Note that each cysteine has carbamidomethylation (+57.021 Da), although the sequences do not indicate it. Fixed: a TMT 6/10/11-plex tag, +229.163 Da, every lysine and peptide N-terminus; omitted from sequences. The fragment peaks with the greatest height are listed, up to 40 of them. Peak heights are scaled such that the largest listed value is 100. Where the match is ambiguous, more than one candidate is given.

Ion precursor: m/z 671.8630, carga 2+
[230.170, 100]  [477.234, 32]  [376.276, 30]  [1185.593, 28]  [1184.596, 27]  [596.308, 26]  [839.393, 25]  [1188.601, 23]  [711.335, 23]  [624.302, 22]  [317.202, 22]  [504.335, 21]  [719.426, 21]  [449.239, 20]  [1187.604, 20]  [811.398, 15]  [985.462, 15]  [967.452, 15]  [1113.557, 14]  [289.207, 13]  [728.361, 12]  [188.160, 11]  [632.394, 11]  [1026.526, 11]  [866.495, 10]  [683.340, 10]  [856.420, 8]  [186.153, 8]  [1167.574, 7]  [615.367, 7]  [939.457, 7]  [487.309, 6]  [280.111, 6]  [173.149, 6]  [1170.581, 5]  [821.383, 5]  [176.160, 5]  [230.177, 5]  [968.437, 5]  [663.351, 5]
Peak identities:
376.276: y1 +K
504.335: y2 +Q
632.394: y3 +Q
719.426: y4 +S
866.495: y5 +F
1026.526: y6 +C
317.202: b1 +S
477.234: b2 +C
624.302: b3 +F
711.335: b4 +S
839.393: b5 +Q
967.452: b6 +Q
487.309: y2-NH3
615.367: y3-NH3
821.383: b5-H2O
289.207: a1
449.239: a2
596.308: a3
683.340: a4
811.398: a5
939.457: a6
663.351: p-NH3++
230.170: cleaved tag
Candidate sequences:
1. SCFSQQK - confident, 99%
Mods: only the fixed ones
Molecular formula: C52[13C]8H97N13[15N]2O17S
Bond coverage: 6 of 6
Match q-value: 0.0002
Order not shown by the fragments: none

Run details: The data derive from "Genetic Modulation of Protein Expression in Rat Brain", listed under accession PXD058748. Species: Rattus norvegicus. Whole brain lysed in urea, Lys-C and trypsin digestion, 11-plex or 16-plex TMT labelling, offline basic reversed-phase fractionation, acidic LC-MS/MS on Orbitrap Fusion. Sample details: material: whole brain. The enzyme used for digestion was trypsin. Mass spectrometer: Orbitrap Fusion. Fragmentation method: HCD.